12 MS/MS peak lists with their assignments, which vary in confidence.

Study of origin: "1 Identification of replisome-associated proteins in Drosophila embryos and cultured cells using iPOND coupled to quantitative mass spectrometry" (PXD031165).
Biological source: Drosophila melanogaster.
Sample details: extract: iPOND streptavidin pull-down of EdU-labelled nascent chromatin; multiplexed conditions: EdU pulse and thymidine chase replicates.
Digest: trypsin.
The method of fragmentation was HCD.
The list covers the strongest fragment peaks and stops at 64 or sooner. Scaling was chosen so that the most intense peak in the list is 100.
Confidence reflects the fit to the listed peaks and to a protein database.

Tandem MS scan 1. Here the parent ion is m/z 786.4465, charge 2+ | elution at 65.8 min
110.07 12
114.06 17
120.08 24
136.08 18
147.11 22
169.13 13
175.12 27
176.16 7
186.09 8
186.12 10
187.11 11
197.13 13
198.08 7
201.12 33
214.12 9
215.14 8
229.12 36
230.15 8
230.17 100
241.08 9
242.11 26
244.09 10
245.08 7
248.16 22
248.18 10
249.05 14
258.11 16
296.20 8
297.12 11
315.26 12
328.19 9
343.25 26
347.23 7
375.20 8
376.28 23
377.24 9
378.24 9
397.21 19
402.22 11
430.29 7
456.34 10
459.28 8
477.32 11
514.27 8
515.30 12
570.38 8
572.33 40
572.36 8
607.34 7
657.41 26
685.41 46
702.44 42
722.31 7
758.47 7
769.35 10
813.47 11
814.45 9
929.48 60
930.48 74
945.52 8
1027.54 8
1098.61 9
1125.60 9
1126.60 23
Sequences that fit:
- DLVSVIDQPQTK[TMT6plex]	near certain, 99%
Mods: a TMT 6/10/11-plex tag on K12
Molecular formula: C66[13C]4H119N16[15N]O23
Precursor mass error: +1.0 ppm
Peak assignments:
110.07 12 ?
114.06 17 ?
120.08 24 ?
136.08 18 ?
147.11 22 ?
169.13 13 ?
175.12 27 ?
176.16 7 ?
186.09 8 ?
186.12 10 ?
187.11 11 ?
197.13 13 ?
198.08 7 ?
201.12 33 a2+
214.12 9 ?
215.14 8 ?
229.12 36 b2+
230.15 8 ?
230.17 100 tag ion
241.08 9 ?
242.11 26 ?
244.09 10 ?
245.08 7 ?
248.16 22 ?
248.18 10 ?
249.05 14 ?
258.11 16 ?
296.20 8 ?
297.12 11 ?
315.26 12 ?
328.19 9 b3+
343.25 26 ?
347.23 7 ?
375.20 8 ?
376.28 23 y1+
377.24 9 ?
378.24 9 ?
397.21 19 b4-H2O+
402.22 11 ?
430.29 7 ?
456.34 10 ?
459.28 8 ?
477.32 11 y2+
514.27 8 ?
515.30 12 ?
570.38 8 ?
572.33 40 ?
572.36 8 ?
607.34 7 ?
657.41 26 ?
685.41 46 y4-NH3+
702.44 42 y4+
722.31 7 ?
758.47 7 ?
769.35 10 ?
813.47 11 y5-NH3+
814.45 9 ?
929.48 60 ?
930.48 74 ?
945.52 8 y6+
1027.54 8 ?
1098.61 9 ?
1125.60 9 ?
1126.60 23 ?

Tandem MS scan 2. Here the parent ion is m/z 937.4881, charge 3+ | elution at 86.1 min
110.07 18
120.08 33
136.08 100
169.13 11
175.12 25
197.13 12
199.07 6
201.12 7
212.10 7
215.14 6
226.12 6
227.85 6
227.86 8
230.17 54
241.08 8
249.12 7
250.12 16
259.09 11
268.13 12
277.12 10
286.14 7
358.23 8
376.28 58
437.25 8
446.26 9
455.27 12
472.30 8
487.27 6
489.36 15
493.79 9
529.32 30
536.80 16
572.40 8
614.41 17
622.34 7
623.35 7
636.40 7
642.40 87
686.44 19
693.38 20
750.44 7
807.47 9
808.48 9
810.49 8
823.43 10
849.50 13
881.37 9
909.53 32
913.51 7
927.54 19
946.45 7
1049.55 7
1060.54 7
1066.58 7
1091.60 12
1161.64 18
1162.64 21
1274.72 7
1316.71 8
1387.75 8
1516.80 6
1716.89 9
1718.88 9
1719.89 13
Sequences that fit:
- [TMT6plex]-ELGLPSTYAIFEEESYNM[Oxidation]IK[TMT6plex] isolated at M+2	near certain, 99%
Mods: a TMT 6/10/11-plex tag on the N-terminus, oxidation on M18 and a TMT 6/10/11-plex tag on K20
Molecular formula: C122[13C]8H200N24[15N]2O40S
Peak assignments:
110.07 18 ?
120.08 33 Imm-F
136.08 100 Imm-Y
169.13 11 ?
175.12 25 ?
197.13 12 ?
199.07 6 ?
201.12 7 ?
212.10 7 ?
215.14 6 ?
226.12 6 ?
227.85 6 ?
227.86 8 ?
230.17 54 tag ion
241.08 8 int(EE-H2O)
249.12 7 int(FE-CO)
250.12 16 ?
259.09 11 int(EE)
268.13 12 int(PST-H2O)
277.12 10 int(FE)
286.14 7 int(PST)
358.23 8 ?
376.28 58 y1+
437.25 8 ?
446.26 9 ?
455.27 12 ?
472.30 8 b2+
487.27 6 ?
489.36 15 y2+
493.79 9 ?
529.32 30 b3+
536.80 16 ?
572.40 8 y3-CH4SO+
614.41 17 a4+
622.34 7 ?
623.35 7 ?
636.40 7 y3+
642.40 87 b4+
686.44 19 y4-CH4SO+
693.38 20 ?
750.44 7 y4+
807.47 9 ?
808.48 9 b6-H2O+
810.49 8 ?
823.43 10 ?
849.50 13 y5-CH4SO+
881.37 9 ?
909.53 32 b7-H2O+
913.51 7 y5+
927.54 19 b7+
946.45 7 ?
1049.55 7 ?
1060.54 7 ?
1066.58 7 ?
1091.60 12 ?
1161.64 18 b9+
1162.64 21 b9+ isotope
1274.72 7 b10+
1316.71 8 ?
1387.75 8 ?
1516.80 6 ?
1716.89 9 ?
1718.88 9 ?
1719.89 13 ?

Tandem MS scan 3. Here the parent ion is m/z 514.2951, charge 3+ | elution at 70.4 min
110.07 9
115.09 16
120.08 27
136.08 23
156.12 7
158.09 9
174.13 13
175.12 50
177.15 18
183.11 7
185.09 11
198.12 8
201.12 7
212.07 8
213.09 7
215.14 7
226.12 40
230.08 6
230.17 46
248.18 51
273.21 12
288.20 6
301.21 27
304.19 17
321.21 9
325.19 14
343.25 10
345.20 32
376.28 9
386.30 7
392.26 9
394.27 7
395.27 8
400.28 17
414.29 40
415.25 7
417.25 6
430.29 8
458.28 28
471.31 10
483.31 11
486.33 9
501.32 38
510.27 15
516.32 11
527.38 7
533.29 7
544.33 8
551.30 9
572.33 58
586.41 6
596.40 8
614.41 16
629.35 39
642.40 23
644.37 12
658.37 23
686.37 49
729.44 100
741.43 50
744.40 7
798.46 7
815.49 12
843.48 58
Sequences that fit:
- [TMT6plex]-DLNNLPQVLER isolated at M+1	near certain, 99%
Mods: a TMT 6/10/11-plex tag on the N-terminus
Molecular formula: C64[13C]4H115N18[15N]O21
Peak assignments:
110.07 9 ?
115.09 16 ?
120.08 27 ?
136.08 23 ?
156.12 7 ?
158.09 9 y1-NH3+
174.13 13 ?
175.12 50 y1+
177.15 18 ?
183.11 7 ?
185.09 11 ?
198.12 8 ?
201.12 7 ?
212.07 8 ?
213.09 7 ?
215.14 7 ?
226.12 40 ?
230.08 6 ?
230.17 46 tag ion
248.18 51 ?
273.21 12 ?
288.20 6 ?
301.21 27 ?
304.19 17 ?
321.21 9 ?
325.19 14 int(NLP)
343.25 10 ?
345.20 32 b1+
376.28 9 ?
386.30 7 ?
392.26 9 ?
394.27 7 ?
395.27 8 ?
400.28 17 ?
414.29 40 ?
415.25 7 ?
417.25 6 y3+
430.29 8 a2+
458.28 28 b2+
471.31 10 ?
483.31 11 ?
486.33 9 ?
501.32 38 ?
510.27 15 ?
516.32 11 y4+
527.38 7 ?
533.29 7 y9-NH3++
544.33 8 a3+
551.30 9 ?
572.33 58 b3+
586.41 6 ?
596.40 8 ?
614.41 16 ?
629.35 39 ?
642.40 23 ?
644.37 12 y5+
658.37 23 a4+
686.37 49 b4+
729.44 100 ?
741.43 50 y6+
744.40 7 ?
798.46 7 ?
815.49 12 ?
843.48 58 ?

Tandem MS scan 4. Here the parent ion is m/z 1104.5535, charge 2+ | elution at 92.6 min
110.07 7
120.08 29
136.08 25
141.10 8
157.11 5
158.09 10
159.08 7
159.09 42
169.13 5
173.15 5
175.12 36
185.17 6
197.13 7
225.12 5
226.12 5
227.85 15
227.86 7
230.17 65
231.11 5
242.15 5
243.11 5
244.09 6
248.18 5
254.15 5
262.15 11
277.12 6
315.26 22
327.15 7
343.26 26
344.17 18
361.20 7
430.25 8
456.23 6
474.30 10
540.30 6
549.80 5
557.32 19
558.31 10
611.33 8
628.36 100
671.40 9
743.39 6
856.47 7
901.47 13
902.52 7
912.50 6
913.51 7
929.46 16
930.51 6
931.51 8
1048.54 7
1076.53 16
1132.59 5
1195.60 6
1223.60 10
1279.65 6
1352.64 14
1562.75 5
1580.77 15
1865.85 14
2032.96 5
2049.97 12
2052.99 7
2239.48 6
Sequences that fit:
- [TMT6plex]-IMED[Dehydrated]QTFFELDAPVWR	likely, 70%
- [TMT6plex]-IMEDQT[Dehydrated]FFELDAPVWR	long shot, 15%
- [TMT6plex]-IME[Dehydrated]DQTFFELDAPVWR	long shot, 5%
Too few site-determining ions to place the modification firmly.
Peak assignments (top candidate):
110.07 7 ?
120.08 29 Imm-F
136.08 25 ?
141.10 8 ?
157.11 5 y1-H2O+
158.09 10 y1-NH3+
159.08 7 ?
159.09 42 Imm-W
169.13 5 int(PV-CO)
173.15 5 ?
175.12 36 y1+
185.17 6 ?
197.13 7 int(PV)
225.12 5 ?
226.12 5 ?
227.85 15 ?
227.86 7 ?
230.17 65 tag ion
231.11 5 ?
242.15 5 ?
243.11 5 ?
244.09 6 ?
248.18 5 ?
254.15 5 ?
262.15 11 ?
277.12 6 int(FE)
315.26 22 a1+
327.15 7 ?
343.26 26 b1+
344.17 18 y2-NH3+
361.20 7 y2+
430.25 8 ?
456.23 6 ?
474.30 10 b2+
540.30 6 y4-NH3+
549.80 5 ?
557.32 19 y4+
558.31 10 ?
611.33 8 y5-NH3+
628.36 100 y5+
671.40 9 ?
743.39 6 y6+
856.47 7 y7+
901.47 13 a6+
902.52 7 ?
912.50 6 ?
913.51 7 ?
929.46 16 b6+
930.51 6 ?
931.51 8 ?
1048.54 7 a7+
1076.53 16 b7+
1132.59 5 y9+
1195.60 6 a8+
1223.60 10 b8+
1279.65 6 y10+
1352.64 14 b9+
1562.75 5 b11-H2O+
1580.77 15 b11+
1865.85 14 y15+
2032.96 5 ?
2049.97 12 ?
2052.99 7 ?
2239.48 6 ?

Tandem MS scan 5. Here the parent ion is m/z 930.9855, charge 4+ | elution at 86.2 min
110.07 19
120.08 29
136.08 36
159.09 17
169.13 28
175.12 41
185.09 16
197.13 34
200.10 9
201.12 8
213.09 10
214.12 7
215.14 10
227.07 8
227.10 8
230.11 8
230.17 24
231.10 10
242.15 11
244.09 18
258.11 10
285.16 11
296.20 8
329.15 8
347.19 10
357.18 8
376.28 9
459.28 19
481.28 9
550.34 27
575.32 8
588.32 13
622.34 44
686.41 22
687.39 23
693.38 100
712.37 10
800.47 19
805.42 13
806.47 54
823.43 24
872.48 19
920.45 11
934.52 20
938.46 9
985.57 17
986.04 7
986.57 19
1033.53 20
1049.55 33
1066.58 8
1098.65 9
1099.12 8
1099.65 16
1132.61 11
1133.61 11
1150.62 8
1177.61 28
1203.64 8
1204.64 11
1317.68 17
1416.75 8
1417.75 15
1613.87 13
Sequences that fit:
- [TMT6plex]-TEQVLTTQAQEILAAADLATDDTHQLHGTIER isolated at M+2	toss-up, 60%
Peak assignments:
110.07 19 Imm-H
120.08 29 ?
136.08 36 ?
159.09 17 ?
169.13 28 ?
175.12 41 y1+
185.09 16 ?
197.13 34 ?
200.10 9 ?
201.12 8 ?
213.09 10 ?
214.12 7 ?
215.14 10 ?
227.07 8 ?
227.10 8 ?
230.11 8 ?
230.17 24 tag ion
231.10 10 ?
242.15 11 ?
244.09 18 ?
258.11 10 ?
285.16 11 ?
296.20 8 ?
329.15 8 ?
347.19 10 ?
357.18 8 ?
376.28 9 ?
459.28 19 ?
481.28 9 ?
550.34 27 ?
575.32 8 y5+
588.32 13 b3+
622.34 44 ?
686.41 22 ?
687.39 23 b4+
693.38 100 ?
712.37 10 y6+
800.47 19 b5+
805.42 13 ?
806.47 54 ?
823.43 24 ?
872.48 19 ?
920.45 11 ?
934.52 20 ?
938.46 9 ?
985.57 17 ?
986.04 7 ?
986.57 19 ?
1033.53 20 ?
1049.55 33 ?
1066.58 8 ?
1098.65 9 ?
1099.12 8 ?
1099.65 16 ?
1132.61 11 ?
1133.61 11 ?
1150.62 8 ?
1177.61 28 ?
1203.64 8 ?
1204.64 11 ?
1317.68 17 ?
1416.75 8 ?
1417.75 15 ?
1613.87 13 ?

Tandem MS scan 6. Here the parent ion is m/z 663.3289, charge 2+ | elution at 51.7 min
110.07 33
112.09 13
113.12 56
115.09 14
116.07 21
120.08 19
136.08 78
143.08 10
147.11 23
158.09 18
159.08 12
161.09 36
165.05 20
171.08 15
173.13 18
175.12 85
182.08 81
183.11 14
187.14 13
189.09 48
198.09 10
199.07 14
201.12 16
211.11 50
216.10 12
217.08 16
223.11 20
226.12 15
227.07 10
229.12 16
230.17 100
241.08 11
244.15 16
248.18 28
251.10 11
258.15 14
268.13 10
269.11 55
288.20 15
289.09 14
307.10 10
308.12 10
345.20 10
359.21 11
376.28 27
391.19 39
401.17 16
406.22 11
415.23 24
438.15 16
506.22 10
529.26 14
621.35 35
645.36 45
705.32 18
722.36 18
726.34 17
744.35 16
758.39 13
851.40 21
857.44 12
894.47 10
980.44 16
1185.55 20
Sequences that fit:
- [TMT6plex]-YLDAQN[Deamidated]SER	very likely, 95%
Mods: a TMT 6/10/11-plex tag on the N-terminus and deamidation on N6
Molecular formula: C53[13C]4H89N14[15N]O21
Precursor mass error: -2.2 ppm
Peak assignments:
110.07 33 ?
112.09 13 Imm-R-NH3
113.12 56 ?
115.09 14 ?
116.07 21 ?
120.08 19 ?
136.08 78 Imm-Y
143.08 10 ?
147.11 23 ?
158.09 18 y1-NH3+
159.08 12 ?
161.09 36 ?
165.05 20 ?
171.08 15 ?
173.13 18 ?
175.12 85 y1+
182.08 81 ?
183.11 14 ?
187.14 13 ?
189.09 48 ?
198.09 10 ?
199.07 14 ?
201.12 16 ?
211.11 50 ?
216.10 12 ?
217.08 16 ?
223.11 20 ?
226.12 15 ?
227.07 10 ?
229.12 16 ?
230.17 100 tag ion
241.08 11 ?
244.15 16 ?
248.18 28 ?
251.10 11 ?
258.15 14 ?
268.13 10 ?
269.11 55 ?
288.20 15 ?
289.09 14 ?
307.10 10 ?
308.12 10 ?
345.20 10 ?
359.21 11 ?
376.28 27 ?
391.19 39 y3+
401.17 16 ?
406.22 11 ?
415.23 24 ?
438.15 16 ?
506.22 10 y4+
529.26 14 ?
621.35 35 b3+
645.36 45 ?
705.32 18 y6+
722.36 18 ?
726.34 17 ?
744.35 16 ?
758.39 13 ?
851.40 21 ?
857.44 12 ?
894.47 10 ?
980.44 16 ?
1185.55 20 ?

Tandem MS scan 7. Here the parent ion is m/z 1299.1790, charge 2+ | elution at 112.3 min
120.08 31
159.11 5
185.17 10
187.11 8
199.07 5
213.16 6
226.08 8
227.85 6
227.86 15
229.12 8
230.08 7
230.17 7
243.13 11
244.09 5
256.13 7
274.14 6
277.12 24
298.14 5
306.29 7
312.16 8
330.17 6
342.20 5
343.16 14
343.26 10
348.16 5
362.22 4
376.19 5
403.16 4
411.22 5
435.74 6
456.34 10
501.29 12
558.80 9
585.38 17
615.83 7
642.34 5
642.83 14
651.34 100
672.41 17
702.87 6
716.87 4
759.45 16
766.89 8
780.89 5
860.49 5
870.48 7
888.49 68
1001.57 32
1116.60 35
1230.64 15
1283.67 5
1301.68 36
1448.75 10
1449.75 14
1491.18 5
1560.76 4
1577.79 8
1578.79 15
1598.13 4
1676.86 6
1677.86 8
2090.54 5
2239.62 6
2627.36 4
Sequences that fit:
- [TMT6plex]-LLESSEIDNAFEVIESVSSSVL isolated at M+1	near certain, 99%
Mods: a TMT 6/10/11-plex tag on the N-terminus
Molecular formula: C111[13C]4H187N24[15N]O42
Peak assignments:
120.08 31 Imm-F
159.11 5 int(SV-CO)
185.17 10 ?
187.11 8 int(SV)
199.07 5 ?
213.16 6 y2-H2O+
226.08 8 ?
227.85 6 ?
227.86 15 ?
229.12 8 int(ID)
230.08 7 int(DN)
230.17 7 tag ion
243.13 11 int(LE)
244.09 5 ?
256.13 7 int(SVS-H2O)
274.14 6 int(SVS)
277.12 24 int(FE)
298.14 5 ?
306.29 7 ?
312.16 8 int(LES-H2O)
330.17 6 int(LES)
342.20 5 int(EVI)
343.16 14 int(IDN)
343.26 10 b1+
348.16 5 int(AFE)
362.22 4 ?
376.19 5 int(FEV)
403.16 4 ?
411.22 5 ?
435.74 6 ?
456.34 10 b2+
501.29 12 ?
558.80 9 ?
585.38 17 b3+
615.83 7 ?
642.34 5 ?
642.83 14 ?
651.34 100 ?
672.41 17 b4+
702.87 6 ?
716.87 4 ?
759.45 16 b5+
766.89 8 ?
780.89 5 ?
860.49 5 a6+
870.48 7 b6-H2O+
888.49 68 b6+
1001.57 32 b7+
1116.60 35 b8+
1230.64 15 b9+
1283.67 5 b10-H2O+
1301.68 36 b10+
1448.75 10 b11+
1449.75 14 b11+ isotope
1491.18 5 ?
1560.76 4 b12-NH3+
1577.79 8 b12+
1578.79 15 b12+ isotope
1598.13 4 ?
1676.86 6 b13+
1677.86 8 b13+ isotope
2090.54 5 ?
2239.62 6 ?
2627.36 4 ?

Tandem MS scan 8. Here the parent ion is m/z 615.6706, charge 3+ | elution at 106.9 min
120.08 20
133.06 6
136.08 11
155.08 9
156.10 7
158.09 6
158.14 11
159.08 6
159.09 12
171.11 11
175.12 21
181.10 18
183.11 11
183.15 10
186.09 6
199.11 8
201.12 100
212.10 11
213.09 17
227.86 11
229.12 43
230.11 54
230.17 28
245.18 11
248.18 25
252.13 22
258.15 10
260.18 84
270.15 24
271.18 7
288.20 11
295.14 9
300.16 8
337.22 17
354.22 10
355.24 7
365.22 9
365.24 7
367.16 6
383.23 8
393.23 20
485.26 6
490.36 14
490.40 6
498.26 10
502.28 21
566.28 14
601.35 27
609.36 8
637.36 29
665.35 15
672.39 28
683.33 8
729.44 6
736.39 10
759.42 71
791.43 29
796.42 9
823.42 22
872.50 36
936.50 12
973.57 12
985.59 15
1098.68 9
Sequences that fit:
- DLANPTALLLSAVM[Oxidation]MLR	toss-up, 55%
- DLANPTALLLSAVMM[Oxidation]LR	toss-up, 45%
Too few site-determining ions to place the modification firmly.
Peak assignments (top candidate):
120.08 20 ?
133.06 6 ?
136.08 11 ?
155.08 9 ?
156.10 7 ?
158.09 6 y1-NH3+
158.14 11 ?
159.08 6 ?
159.09 12 ?
171.11 11 ?
175.12 21 y1+
181.10 18 ?
183.11 11 ?
183.15 10 ?
186.09 6 ?
199.11 8 ?
201.12 100 a2+
212.10 11 ?
213.09 17 ?
227.86 11 ?
229.12 43 b2+
230.11 54 ?
230.17 28 ?
245.18 11 ?
248.18 25 ?
252.13 22 int(PTA-H2O)
258.15 10 int(SAV)
260.18 84 ?
270.15 24 int(PTA)
271.18 7 y2-NH3+
288.20 11 y2+
295.14 9 ?
300.16 8 b3+
337.22 17 ?
354.22 10 ?
355.24 7 ?
365.22 9 ?
365.24 7 ?
367.16 6 ?
383.23 8 int(PTAL)
393.23 20 ?
485.26 6 ?
490.36 14 ?
490.40 6 ?
498.26 10 ?
502.28 21 y4-CH4SO+
566.28 14 y4+
601.35 27 y5-CH4SO+
609.36 8 ?
637.36 29 ?
665.35 15 y5+
672.39 28 y6-CH4SO+
683.33 8 b7+
729.44 6 ?
736.39 10 y6+
759.42 71 y7-CH4SO+
791.43 29 ?
796.42 9 b8+
823.42 22 y7+
872.50 36 y8-CH4SO+
936.50 12 y8+
973.57 12 ?
985.59 15 y9-CH4SO+
1098.68 9 y10-CH4SO+

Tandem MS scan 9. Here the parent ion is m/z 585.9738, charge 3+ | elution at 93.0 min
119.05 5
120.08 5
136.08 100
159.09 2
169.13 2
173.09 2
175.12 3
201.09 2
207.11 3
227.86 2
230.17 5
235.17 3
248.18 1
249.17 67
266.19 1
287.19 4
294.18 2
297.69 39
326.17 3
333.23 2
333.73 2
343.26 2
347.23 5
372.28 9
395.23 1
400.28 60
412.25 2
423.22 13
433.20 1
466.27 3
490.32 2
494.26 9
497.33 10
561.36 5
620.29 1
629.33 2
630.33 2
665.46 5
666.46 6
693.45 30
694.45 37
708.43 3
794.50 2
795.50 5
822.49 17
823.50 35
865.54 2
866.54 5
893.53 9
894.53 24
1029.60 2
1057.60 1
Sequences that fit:
- [TMT6plex]-LFAFLNSNWEER isolated at M+1	long shot, 35%
Peak assignments:
119.05 5 ?
120.08 5 Imm-F
136.08 100 ?
159.09 2 Imm-W
169.13 2 ?
173.09 2 ?
175.12 3 y1+
201.09 2 ?
207.11 3 ?
227.86 2 ?
230.17 5 tag ion
235.17 3 ?
248.18 1 ?
249.17 67 ?
266.19 1 ?
287.19 4 ?
294.18 2 ?
297.69 39 ?
326.17 3 ?
333.23 2 ?
333.73 2 ?
343.26 2 b1+
347.23 5 ?
372.28 9 ?
395.23 1 ?
400.28 60 ?
412.25 2 ?
423.22 13 ?
433.20 1 y3+
466.27 3 ?
490.32 2 b2+
494.26 9 ?
497.33 10 ?
561.36 5 b3+
620.29 1 ?
629.33 2 ?
630.33 2 ?
665.46 5 ?
666.46 6 ?
693.45 30 ?
694.45 37 ?
708.43 3 b4+
794.50 2 ?
795.50 5 ?
822.49 17 ?
823.50 35 ?
865.54 2 ?
866.54 5 ?
893.53 9 ?
894.53 24 ?
1029.60 2 ?
1057.60 1 ?

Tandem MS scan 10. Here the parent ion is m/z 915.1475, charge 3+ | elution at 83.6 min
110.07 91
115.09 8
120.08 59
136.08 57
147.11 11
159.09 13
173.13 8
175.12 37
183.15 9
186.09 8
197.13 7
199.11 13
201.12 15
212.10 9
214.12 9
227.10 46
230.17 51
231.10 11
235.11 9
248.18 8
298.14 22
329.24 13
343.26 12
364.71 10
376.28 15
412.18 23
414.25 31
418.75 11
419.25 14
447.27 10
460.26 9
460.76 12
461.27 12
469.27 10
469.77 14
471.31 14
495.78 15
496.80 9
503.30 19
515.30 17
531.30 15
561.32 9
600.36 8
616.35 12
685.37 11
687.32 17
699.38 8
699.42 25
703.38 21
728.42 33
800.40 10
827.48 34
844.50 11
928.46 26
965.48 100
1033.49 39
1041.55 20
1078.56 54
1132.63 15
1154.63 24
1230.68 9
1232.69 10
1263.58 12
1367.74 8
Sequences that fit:
- [TMT6plex]-VADTSFDLPEANVLIQISSHGGSR isolated at M+1	near certain, 99%
Mods: a TMT 6/10/11-plex tag on the N-terminus
Molecular formula: C116[13C]4H193N32[15N]O40
Peak assignments:
110.07 91 Imm-H
115.09 8 ?
120.08 59 Imm-F
136.08 57 ?
147.11 11 ?
159.09 13 ?
173.13 8 int(IS-CO)
175.12 37 y1+
183.15 9 ?
186.09 8 int(AN)
197.13 7 ?
199.11 13 int(PE-CO)
201.12 15 int(IS)
212.10 9 ?
214.12 9 int(NV)
227.10 46 int(PE)
230.17 51 tag ion
231.10 11 ?
235.11 9 int(SF)
248.18 8 ?
298.14 22 int(PEA)
329.24 13 b1+
343.26 12 ?
364.71 10 ?
376.28 15 ?
412.18 23 int(PEAN)
414.25 31 ?
418.75 11 ?
419.25 14 ?
447.27 10 ?
460.26 9 ?
460.76 12 ?
461.27 12 ?
469.27 10 ?
469.77 14 ?
471.31 14 ?
495.78 15 ?
496.80 9 ?
503.30 19 ?
515.30 17 b3+
531.30 15 ?
561.32 9 ?
600.36 8 ?
616.35 12 b4+
685.37 11 b5-H2O+
687.32 17 y7+
699.38 8 ?
699.42 25 ?
703.38 21 b5+
728.42 33 ?
800.40 10 y8+
827.48 34 ?
844.50 11 ?
928.46 26 y9+
965.48 100 b7+
1033.49 39 ?
1041.55 20 y10+
1078.56 54 b8+
1132.63 15 ?
1154.63 24 y11+
1230.68 9 ?
1232.69 10 ?
1263.58 12 ?
1367.74 8 y13+

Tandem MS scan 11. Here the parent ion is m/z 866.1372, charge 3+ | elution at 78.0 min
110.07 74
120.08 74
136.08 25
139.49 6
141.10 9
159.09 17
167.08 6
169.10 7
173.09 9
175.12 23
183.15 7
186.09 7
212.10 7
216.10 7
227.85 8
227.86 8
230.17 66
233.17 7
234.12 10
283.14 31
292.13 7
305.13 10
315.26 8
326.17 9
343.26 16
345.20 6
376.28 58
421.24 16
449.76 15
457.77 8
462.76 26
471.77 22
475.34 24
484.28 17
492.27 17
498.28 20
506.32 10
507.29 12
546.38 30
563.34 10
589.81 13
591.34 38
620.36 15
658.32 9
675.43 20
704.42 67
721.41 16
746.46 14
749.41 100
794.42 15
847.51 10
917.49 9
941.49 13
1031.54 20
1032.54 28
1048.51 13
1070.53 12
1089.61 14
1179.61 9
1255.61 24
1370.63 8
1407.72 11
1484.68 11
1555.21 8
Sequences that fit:
- [TMT6plex]-LYGGEPANFLDVGGGATAEAVK[TMT6plex] isolated at M+2	near certain, 99%
Mods: a TMT 6/10/11-plex tag on the N-terminus and a TMT 6/10/11-plex tag on K22
Molecular formula: C111[13C]8H186N26[15N]2O36
Peak assignments:
110.07 74 ?
120.08 74 Imm-F
136.08 25 Imm-Y
139.49 6 ?
141.10 9 ?
159.09 17 ?
167.08 6 ?
169.10 7 ?
173.09 9 ?
175.12 23 ?
183.15 7 ?
186.09 7 int(GGA)
212.10 7 ?
216.10 7 ?
227.85 8 ?
227.86 8 ?
230.17 66 tag ion
233.17 7 ?
234.12 10 ?
283.14 31 int(PAN)
292.13 7 ?
305.13 10 ?
315.26 8 a1+
326.17 9 ?
343.26 16 b1+
345.20 6 ?
376.28 58 y1+
421.24 16 ?
449.76 15 ?
457.77 8 ?
462.76 26 ?
471.77 22 ?
475.34 24 y2+
484.28 17 ?
492.27 17 ?
498.28 20 ?
506.32 10 b2+
507.29 12 ?
546.38 30 y3+
563.34 10 b3+
589.81 13 ?
591.34 38 ?
620.36 15 b4+
658.32 9 int(PANFLD)
675.43 20 y4+
704.42 67 ?
721.41 16 a5+
746.46 14 y5+
749.41 100 b5+
794.42 15 ?
847.51 10 y6+
917.49 9 b7+
941.49 13 ?
1031.54 20 b8+
1032.54 28 b8+ isotope
1048.51 13 ?
1070.53 12 ?
1089.61 14 y10+
1179.61 9 ?
1255.61 24 ?
1370.63 8 ?
1407.72 11 ?
1484.68 11 ?
1555.21 8 ?

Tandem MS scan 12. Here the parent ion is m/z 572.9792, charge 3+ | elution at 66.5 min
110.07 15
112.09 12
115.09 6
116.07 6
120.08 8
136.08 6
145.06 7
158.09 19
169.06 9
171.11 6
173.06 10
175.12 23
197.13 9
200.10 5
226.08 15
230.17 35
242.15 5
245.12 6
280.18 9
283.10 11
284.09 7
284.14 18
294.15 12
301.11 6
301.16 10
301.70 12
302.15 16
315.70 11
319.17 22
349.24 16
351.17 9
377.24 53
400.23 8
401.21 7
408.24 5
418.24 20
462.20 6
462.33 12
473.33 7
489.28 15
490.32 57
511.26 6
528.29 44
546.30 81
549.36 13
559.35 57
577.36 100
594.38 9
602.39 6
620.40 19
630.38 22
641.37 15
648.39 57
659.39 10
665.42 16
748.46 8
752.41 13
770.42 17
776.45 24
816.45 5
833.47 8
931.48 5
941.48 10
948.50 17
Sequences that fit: no reliable match